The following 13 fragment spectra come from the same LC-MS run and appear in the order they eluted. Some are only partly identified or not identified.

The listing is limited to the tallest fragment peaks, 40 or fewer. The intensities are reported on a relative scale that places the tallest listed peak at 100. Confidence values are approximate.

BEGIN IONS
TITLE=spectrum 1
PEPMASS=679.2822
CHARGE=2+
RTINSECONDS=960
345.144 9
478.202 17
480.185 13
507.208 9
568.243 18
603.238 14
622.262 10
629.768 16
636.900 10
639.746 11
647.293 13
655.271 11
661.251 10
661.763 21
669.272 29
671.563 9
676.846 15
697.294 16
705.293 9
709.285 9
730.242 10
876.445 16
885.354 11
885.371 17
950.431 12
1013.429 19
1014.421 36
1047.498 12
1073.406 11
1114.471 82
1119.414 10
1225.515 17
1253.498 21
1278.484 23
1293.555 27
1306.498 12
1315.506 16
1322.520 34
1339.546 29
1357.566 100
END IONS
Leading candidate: NQ(deam)TGAGMM(ox)DC(cam)KK
How sure: tentative
Other contenders: -
Identified fragments:
b3	345.144
y9^2	507.208
y11^2	622.262
b7	661.251
y5	697.294
y7	885.371
y9	1013.429
y10	1114.471
y11-18	1225.515
precursor	1357.566

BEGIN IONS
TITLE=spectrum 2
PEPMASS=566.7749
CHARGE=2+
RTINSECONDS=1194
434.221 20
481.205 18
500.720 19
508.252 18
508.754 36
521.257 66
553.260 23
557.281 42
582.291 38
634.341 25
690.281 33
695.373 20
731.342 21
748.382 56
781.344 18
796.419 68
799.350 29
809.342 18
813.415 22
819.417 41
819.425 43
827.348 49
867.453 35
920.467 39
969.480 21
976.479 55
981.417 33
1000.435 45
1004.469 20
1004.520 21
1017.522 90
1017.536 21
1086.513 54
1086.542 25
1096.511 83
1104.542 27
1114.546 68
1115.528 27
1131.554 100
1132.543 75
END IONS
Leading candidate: N(deam)PTANISASQ(deam)K
How sure: leaning
Other contenders: NPTANISASQ(deam)K selected as M+1 [doubtful]
A deamidated peptide is hard to tell from a heavier isotope of the unmodified one.
Identified fragments, assuming the first:
y4	434.221
b5-18	481.205
y5	521.257
y6	634.341
y7	748.382
y8	819.425
y9	920.467
y10	1017.522
precursor	1132.543

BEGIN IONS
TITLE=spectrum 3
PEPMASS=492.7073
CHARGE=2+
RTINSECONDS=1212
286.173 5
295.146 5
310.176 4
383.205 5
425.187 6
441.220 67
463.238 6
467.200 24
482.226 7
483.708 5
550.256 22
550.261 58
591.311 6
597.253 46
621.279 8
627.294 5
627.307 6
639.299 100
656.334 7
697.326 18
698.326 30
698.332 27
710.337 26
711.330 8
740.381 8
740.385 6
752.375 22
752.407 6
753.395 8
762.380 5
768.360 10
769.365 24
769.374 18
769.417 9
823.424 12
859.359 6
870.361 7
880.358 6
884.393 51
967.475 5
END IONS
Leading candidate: NC(cam)IDN(deam)GYK
How sure: fairly confident
Other contenders: -
Identified fragments:
y2	310.176
y4	482.226
precursor-18^2	483.708
y5	597.253
y6	710.337
y7	870.361

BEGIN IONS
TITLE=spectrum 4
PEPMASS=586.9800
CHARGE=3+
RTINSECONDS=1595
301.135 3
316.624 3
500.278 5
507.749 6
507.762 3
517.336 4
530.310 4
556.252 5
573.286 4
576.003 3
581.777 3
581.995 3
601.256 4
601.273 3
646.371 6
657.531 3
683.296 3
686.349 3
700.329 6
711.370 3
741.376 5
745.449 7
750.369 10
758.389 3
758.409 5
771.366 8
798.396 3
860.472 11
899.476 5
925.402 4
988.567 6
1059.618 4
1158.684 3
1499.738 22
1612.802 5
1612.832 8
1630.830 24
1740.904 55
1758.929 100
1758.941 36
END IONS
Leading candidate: no reliable match

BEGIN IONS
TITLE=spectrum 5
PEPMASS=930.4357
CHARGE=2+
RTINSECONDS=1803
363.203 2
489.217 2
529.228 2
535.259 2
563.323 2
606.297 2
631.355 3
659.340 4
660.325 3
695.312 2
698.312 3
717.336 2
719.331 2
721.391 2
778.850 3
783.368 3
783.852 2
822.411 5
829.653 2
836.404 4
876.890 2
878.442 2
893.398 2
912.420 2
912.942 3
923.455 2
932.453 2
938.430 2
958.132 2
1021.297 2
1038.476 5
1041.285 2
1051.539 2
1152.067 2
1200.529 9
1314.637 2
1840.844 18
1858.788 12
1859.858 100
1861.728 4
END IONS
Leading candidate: LGSSSNIYN(deam)SDGTLSSTR
How sure: fairly confident
Other contenders: -
Identified fragments:
y3	363.203
b6-17	529.228
y5	563.323
b7	659.340
y7	721.391
b8	822.411
y9	923.455
y10	1038.476
y12	1314.637

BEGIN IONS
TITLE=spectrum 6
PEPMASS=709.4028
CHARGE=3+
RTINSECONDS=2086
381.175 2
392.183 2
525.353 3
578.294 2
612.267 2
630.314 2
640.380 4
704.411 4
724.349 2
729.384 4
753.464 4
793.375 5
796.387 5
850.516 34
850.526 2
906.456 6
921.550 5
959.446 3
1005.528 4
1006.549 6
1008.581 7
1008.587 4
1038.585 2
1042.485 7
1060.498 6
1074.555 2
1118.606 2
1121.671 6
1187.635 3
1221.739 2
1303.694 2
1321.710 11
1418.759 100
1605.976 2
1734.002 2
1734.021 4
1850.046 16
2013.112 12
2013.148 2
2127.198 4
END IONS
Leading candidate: IYDESGKLVLSAPLN(deam)IHKK
How sure: confident
Other contenders: -
Identified fragments:
b3	392.183
y4	525.353
y5	640.380
internal PLN(deam)IHK	704.411
y6	753.464
b7	793.375
y7	850.516
b8	906.456
y8	921.550
b9	1005.528
y9	1008.581
b10	1118.606
y10	1121.671
b11-18	1187.635
y15	1605.976
y17	1850.046
y18	2013.112

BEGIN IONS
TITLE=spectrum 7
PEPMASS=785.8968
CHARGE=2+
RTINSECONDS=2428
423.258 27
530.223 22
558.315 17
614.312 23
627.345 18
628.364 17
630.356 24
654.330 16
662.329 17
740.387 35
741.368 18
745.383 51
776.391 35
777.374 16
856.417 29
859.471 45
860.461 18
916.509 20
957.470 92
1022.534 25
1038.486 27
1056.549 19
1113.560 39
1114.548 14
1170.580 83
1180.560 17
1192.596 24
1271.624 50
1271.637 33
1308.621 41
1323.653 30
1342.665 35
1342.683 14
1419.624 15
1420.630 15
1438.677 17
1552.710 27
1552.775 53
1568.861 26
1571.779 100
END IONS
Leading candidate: IDATGGVTNN(deam)GFYLK
How sure: fairly confident
Other contenders: IDATGGVTN(deam)NGFYLK [doubtful]
The doubt is over which residue is modified.
Identified fragments, assuming the first:
y3	423.258
b7	614.312
y5	627.345
precursor-17^2	777.374
y7	856.417
y8	957.470
y9	1056.549
y10	1113.560
y11	1170.580
y12	1271.624
y13	1342.665

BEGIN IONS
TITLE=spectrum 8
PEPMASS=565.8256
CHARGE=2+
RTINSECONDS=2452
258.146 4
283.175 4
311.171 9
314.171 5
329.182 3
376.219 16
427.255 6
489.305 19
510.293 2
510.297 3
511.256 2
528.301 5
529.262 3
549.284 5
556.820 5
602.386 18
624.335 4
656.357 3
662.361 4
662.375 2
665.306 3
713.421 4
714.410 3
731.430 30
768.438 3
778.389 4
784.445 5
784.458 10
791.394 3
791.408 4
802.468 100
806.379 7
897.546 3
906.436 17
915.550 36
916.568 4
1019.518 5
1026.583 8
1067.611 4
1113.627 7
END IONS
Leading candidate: NTIAQ(deam)ILTQK
How sure: confident
Other contenders: -
Identified fragments:
y2-17	258.146
b3-18	311.171
internal IAQ(deam)	314.171
b3	329.182
y3	376.219
internal IAQ(deam)I	427.255
y4	489.305
b5-18	511.256
b5	529.262
precursor-18^2	556.820
y5	602.386
b6-18	624.335
y6-18	713.421
y6-17	714.410
y6	731.430
y7-18	784.458
y7	802.468
y8-18	897.546
y8	915.550

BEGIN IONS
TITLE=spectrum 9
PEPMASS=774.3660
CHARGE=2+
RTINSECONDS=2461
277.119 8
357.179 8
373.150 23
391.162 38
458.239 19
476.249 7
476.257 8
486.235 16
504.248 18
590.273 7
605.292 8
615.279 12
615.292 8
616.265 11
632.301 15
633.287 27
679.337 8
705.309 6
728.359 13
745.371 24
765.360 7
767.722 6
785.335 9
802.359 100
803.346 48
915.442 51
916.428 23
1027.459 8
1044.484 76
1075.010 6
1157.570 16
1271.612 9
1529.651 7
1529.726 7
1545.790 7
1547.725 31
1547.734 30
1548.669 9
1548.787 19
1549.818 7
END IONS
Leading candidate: EFNIQ(deam)IPDDQAEK
How sure: confident
Other contenders: -
Identified fragments:
b2	277.119
internal NIQ(deam)	357.179
b3-18	373.150
b3	391.162
a4	476.249
b4-18	486.235
b4	504.248
y5	590.273
a5	605.292
b5-18	615.279
b5-17	616.265
b5	633.287
y6	705.309
b6-18	728.359
precursor-18^2	765.360
y7-17	785.335
y7	802.359
y8	915.442
y9-17	1027.459
y9	1044.484
y10	1157.570
y11	1271.612
precursor	1547.725

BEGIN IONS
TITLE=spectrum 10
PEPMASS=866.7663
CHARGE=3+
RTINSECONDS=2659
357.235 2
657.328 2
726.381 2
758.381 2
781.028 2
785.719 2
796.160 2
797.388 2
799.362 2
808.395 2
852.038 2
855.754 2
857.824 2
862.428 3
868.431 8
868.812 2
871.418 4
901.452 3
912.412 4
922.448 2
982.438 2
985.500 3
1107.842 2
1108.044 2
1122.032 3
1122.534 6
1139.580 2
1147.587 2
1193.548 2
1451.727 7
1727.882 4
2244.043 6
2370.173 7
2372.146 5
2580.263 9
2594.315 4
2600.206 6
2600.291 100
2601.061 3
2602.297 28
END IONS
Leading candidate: NLKN(deam)DAVDIYPSQVKDMMTISSK
How sure: leaning
Other contenders: N(deam)LKNDAVDIYPSQVKDMMTISSK [doubtful]
The doubt is over which residue is modified.
Identified fragments, assuming the first:
b6	657.328
y7	797.388
b8	871.418
b16^2	901.452
y8	912.412
y20^2	1122.032
y20^2 iso1	1122.534
y10	1139.580
y13	1451.727
y15	1727.882

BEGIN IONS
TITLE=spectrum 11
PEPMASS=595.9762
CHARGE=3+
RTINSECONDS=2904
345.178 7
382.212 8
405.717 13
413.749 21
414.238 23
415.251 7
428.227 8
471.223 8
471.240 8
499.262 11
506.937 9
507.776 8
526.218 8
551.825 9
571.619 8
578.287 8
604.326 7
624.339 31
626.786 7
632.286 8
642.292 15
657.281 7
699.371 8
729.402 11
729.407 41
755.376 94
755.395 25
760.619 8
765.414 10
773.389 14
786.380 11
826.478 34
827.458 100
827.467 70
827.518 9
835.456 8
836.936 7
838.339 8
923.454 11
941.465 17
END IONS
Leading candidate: no confident match

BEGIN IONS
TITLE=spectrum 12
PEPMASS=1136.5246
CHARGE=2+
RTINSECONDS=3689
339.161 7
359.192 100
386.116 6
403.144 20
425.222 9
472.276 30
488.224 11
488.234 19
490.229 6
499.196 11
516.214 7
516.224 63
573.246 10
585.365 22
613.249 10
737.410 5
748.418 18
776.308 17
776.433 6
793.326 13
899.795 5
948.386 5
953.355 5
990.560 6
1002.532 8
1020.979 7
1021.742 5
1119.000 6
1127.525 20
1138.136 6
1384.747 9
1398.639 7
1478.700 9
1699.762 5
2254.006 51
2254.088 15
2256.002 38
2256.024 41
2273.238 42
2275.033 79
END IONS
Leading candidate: C(cam)ANGIGGYC(cam)DNVLEYLLPDK selected as M+1
How sure: tentative
Other contenders: C(cam)ANGIGGYC(cam)DN(deam)VLEYLLPDK [tentative]
A deamidated peptide is hard to tell from a heavier isotope of the unmodified one.
Identified fragments, assuming the first:
y3	359.192
b4-17	386.116
b4	403.144
y4	472.276
b5-17	499.196
b5	516.224
b6	573.246
y5	585.365
b7-17	613.249
y6	748.418
b8-17	776.308
b8	793.326
b9	953.355
y8	990.560
precursor-17^2	1127.525
y12	1478.700

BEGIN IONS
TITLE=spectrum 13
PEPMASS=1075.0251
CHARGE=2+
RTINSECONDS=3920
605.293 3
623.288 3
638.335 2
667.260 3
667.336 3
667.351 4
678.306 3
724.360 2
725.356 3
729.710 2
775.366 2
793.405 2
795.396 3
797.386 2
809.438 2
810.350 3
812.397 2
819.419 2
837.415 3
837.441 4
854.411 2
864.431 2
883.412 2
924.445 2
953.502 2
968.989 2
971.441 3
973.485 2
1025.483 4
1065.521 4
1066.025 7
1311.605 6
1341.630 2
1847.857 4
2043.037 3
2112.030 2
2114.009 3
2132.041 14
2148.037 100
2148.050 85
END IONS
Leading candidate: LTSGTYTLSAQTEQGFQSTK selected as M+1
How sure: fairly confident
Other contenders: -
Identified fragments:
b6-18	605.293
y6	667.336
b7	724.360
y7	795.396
a8	809.438
b8-18	819.419
b8	837.441
y8	924.445
y9	1025.483
precursor-18^2	1065.521
precursor-17^2	1066.025
y12	1311.605
precursor	2148.037

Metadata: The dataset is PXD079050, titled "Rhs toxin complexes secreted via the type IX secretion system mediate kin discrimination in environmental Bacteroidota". Material from Chryseobacterium nematophagum was analysed. Proteins were digested with trypsin. Tandem mass spectra were obtained on timsTOF HT.